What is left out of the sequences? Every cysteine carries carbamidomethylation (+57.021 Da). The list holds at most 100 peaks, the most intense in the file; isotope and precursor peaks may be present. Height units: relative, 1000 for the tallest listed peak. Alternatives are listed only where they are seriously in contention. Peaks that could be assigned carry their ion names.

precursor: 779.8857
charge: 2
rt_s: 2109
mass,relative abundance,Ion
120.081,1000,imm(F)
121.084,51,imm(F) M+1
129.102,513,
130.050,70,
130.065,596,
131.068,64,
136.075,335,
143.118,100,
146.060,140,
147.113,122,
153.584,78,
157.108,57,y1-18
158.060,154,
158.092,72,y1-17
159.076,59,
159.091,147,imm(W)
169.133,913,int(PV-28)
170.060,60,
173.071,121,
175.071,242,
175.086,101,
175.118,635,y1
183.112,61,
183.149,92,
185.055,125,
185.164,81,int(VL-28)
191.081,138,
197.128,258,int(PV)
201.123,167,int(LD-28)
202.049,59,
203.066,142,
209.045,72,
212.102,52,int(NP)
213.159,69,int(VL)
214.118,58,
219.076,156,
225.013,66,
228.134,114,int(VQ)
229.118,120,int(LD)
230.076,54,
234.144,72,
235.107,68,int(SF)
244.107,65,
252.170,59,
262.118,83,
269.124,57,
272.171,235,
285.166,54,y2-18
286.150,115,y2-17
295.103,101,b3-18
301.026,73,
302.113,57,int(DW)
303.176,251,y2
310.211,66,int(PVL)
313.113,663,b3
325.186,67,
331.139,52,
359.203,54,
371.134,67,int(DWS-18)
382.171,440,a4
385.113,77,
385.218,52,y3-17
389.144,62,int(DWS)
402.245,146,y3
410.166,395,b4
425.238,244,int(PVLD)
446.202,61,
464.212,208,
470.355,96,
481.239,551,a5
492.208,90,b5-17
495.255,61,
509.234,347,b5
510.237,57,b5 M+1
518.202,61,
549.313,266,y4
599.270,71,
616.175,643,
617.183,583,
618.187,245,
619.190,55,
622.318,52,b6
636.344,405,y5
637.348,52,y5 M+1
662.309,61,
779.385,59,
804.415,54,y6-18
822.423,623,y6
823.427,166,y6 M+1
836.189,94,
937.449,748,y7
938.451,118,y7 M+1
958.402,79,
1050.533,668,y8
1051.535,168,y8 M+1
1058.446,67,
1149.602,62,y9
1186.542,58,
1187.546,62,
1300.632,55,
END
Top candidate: [-17.0265]-QSNPVLDWSFVQR, very strong
Molecular formula: C71H103N19O21 | Theoretical neutral mass: 1557.7576 Da | Backbone bonds with an ion: 10 of 12 | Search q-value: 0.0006

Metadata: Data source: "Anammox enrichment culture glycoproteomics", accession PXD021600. Organisms in this study: Candidatus Kuenenia stuttgartensis and Candidatus Brocadia sapporoensis. Experimental condition: material: enrichment culture biomass. The protein sample was treated with trypsin for digestion. Instrument used: Q Exactive. Fragmentation used: HCD.